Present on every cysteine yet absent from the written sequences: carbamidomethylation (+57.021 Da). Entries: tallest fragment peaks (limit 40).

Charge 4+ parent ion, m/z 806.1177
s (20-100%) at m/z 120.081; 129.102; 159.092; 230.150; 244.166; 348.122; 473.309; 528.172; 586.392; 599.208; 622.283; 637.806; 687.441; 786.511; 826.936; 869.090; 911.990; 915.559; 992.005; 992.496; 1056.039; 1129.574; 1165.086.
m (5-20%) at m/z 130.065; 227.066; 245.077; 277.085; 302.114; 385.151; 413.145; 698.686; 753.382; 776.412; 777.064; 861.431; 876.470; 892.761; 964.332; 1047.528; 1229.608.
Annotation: 120.081 Imm-F, 129.102 y1-H2O, 159.092 Imm-W, 227.066 b2-H2O, 230.150 TK internal, 244.166 y2, 245.077 b2, 277.085 M[Oxidation]E internal, 302.114 DW internal, 348.122 AM[Oxidation]E internal, 413.145 b3-H2O, 473.309 y4, 528.172 b4-H2O, 586.392 y5, 599.208 b5-H2O, 687.441 y6, 753.382 y20^3+, 776.412 y14^2+, 777.064 y21^3+, 786.511 y7, 826.936 y15^2+, 869.090 y23^3+, 876.470 y16^2+, 892.761 y24^3+, 911.990 y17^2+, 915.559 y8, 964.332 b8, 992.005 y18^2+, 1047.528 y19-NH3^2+, 1056.039 y19^2+, 1129.574 y20^2+, 1165.086 y21^2+, 1229.608 y22^2+
Interpretation: EDWDAM[Oxidation]EAFQCAVTHAEGNQEVTITKPK
Estimated confidence: confident
Molecular formula: C137H209N37O49S2; Mass error: -0.8 ppm; Explained intensity: 82%; Bond coverage: 18 of 27; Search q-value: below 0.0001; Precursor neutral mass: 3220.442 Da; Residues the ladder does not order: E1-D2, W3-D4, H15-Q20, T25-K26, P27-K28

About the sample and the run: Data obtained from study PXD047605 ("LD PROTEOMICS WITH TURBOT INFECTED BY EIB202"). Organism(s): Scophthalmus maximus. The sample: material: liver lipid droplets; time: 48 hours post-injection; treatment: PBS injection (control). Enzyme used for proteolysis: trypsin. Instrument and fragmentation method: Q Exactive HF, HCD.